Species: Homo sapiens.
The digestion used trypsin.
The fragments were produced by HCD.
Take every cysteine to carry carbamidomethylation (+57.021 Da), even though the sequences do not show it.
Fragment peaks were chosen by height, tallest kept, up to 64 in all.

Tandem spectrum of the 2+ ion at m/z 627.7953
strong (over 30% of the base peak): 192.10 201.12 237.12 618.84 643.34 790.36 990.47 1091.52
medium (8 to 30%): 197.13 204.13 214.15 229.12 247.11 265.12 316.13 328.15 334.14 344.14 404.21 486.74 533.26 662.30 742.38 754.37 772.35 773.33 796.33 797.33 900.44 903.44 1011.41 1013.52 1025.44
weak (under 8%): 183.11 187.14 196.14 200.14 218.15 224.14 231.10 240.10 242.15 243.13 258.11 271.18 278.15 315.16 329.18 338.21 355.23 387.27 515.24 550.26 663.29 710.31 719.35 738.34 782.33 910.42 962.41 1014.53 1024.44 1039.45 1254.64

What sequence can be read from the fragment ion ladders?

In neutral form, the 2+ precursor at m/z 627.7953 has a mass of 1253.576 Da.

y ladder, read from the C-terminal end, beginning with water plus a proton (19.018):
y2 204.13: +185.11 = a gap that could be G + K
y4 404.21: +200.08 = a gap that could be A + E
y5 533.26: +129.05 = E
y6 662.30: +129.04 = E
y7 790.36: +128.06 = Q
y8 903.44: +113.08 = L/I
y9 990.47: +87.03 = S
y10 1091.52: +101.05 = T
The gap from the last y ion to the whole peptide (MH+) is 163.06, which corresponds to Y

These steps get as far as YTSLQEE<gap 200.08><gap 185.11>, leaving the gaps open. L stands for leucine or isoleucine, which have the same mass.

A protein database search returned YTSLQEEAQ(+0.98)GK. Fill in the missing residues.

Gap 200.08 -> AQ(+0.98) (200.080)
Gap 185.11 -> GK (185.116)
Whole peptide: calculated 1253.578 Da, measured 1253.576.

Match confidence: secure, 99%
Peak assignments: y9 = 990.47, a2 = 237.12, int(SL) = 201.12, y7 = 790.36, y10 = 1091.52, y6 = 662.30, b2 = 265.12, y7-NH3 = 773.33, b3-H2O = 334.14, y8 = 903.44, int(LQ-CO) = 214.15, y7-H2O = 772.35, b2-H2O = 247.11, y4 = 404.21, y5 = 533.26, y2 = 204.13, int(QE-H2O) = 240.10, int(SLQ) = 329.18, int(LQ) = 242.15, int(QE) = 258.11, y3-H2O = 315.16, y5-H2O = 515.24, int(SL-H2O) = 183.11